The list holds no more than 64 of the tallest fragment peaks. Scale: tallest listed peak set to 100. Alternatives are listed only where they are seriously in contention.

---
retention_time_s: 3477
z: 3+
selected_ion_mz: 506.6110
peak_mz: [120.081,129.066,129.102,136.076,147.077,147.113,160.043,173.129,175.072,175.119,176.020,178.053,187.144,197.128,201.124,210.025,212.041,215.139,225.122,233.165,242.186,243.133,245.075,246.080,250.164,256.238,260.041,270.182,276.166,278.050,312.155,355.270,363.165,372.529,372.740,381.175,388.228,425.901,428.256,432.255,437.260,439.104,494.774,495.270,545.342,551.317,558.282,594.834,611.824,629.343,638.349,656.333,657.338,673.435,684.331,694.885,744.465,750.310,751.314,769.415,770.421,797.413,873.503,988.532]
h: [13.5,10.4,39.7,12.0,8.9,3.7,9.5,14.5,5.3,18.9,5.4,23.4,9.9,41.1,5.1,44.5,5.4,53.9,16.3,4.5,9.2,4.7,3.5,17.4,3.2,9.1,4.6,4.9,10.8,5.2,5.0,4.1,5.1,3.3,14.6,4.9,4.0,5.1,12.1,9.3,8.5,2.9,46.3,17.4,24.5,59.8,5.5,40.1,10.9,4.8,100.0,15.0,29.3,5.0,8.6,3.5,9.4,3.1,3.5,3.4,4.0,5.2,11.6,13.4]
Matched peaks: 175.119 y1, 432.255 y3, 545.342 y4, 673.435 y5, 744.465 y6, 372.740 y6++, 873.503 y7, 437.260 y7++, 988.532 y8, 494.774 y8++, 551.317 y9++, 594.834 y10++, 638.349 y11++, 425.901 y11+++, 694.885 y12++, 243.133 b2, 428.256 y7-H2O++, 629.343 y11-H2O++, 225.122 b2-H2O, 312.155 b3-H2O, 215.139 a2, 147.077 int SS-CO, 173.129 int LS-CO, 175.072 int SS, 201.124 int LS, 242.186 int KL, 245.075 int DE
Best hit: ELSSLDEAKLKER
Confidence in the match: 0.99
PTMs: none | Chemical formula: C64H112N18O24 | Share of listed intensity explained: 56% | Precursor neutral mass: 1516.811 Da | Order taken from the database: K11-E12

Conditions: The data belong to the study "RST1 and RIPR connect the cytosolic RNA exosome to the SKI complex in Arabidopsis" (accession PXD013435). Source species: Arabidopsis thaliana. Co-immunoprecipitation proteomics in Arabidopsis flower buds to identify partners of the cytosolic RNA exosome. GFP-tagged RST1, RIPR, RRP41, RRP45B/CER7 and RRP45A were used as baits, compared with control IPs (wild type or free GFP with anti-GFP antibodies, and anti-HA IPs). Flower buds lysed in Tris/NaCl/Triton buffer; anti-GFP (or anti-HA control) magnetic microbead IP on MACS columns; on-bead elution, trypsin digestion; nanoLC-MS/MS on EASY-nLC 1000 with Q Exactive Plus. Conditions of this sample: strain: Col-0; material: flower buds. The peptides result from digestion with trypsin.